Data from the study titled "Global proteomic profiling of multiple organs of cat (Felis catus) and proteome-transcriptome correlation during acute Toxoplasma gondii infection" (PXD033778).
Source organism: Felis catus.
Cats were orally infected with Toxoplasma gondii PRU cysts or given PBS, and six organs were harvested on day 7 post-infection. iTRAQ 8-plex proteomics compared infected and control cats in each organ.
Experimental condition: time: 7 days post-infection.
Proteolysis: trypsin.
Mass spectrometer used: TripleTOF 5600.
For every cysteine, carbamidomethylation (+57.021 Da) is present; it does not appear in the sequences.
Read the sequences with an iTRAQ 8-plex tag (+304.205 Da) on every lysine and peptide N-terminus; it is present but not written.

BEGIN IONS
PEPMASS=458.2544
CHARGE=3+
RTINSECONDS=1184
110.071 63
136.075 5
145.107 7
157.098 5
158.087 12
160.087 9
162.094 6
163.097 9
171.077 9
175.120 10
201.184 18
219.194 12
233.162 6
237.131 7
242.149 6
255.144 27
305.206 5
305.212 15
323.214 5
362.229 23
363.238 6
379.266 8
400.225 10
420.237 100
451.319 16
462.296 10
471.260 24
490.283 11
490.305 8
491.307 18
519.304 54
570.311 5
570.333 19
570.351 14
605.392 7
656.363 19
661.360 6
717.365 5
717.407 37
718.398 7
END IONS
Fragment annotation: 175.12 -> y1 +R; 400.23 -> y4 +GAP; 471.26 -> y5 +A; 570.33 -> y6 +V; 717.41 -> y7 +F; 420.24 -> b1 +D; 519.30 -> b2 +V; 656.36 -> b3 +H; 255.14 -> y2-NH3; 491.31 -> a2; 237.13 -> internal VH; 110.07 -> imm H; 305.21 -> intact tag
Proposed peptide: DVHFVAGAPR
Probability: 0.99
Modified residues: only the fixed ones
Molecular formula: C55[13C]7H97N18[15N]O16
Calculated monoisotopic mass: 1371.7566 Da
Precursor error: -11.1 ppm
Bonds covered: 7 of 9
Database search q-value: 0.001
Protein match: VWFA domain-containing protein (ITGA2, A0ABI7XWL7)
Observed mass: 1371.741 Da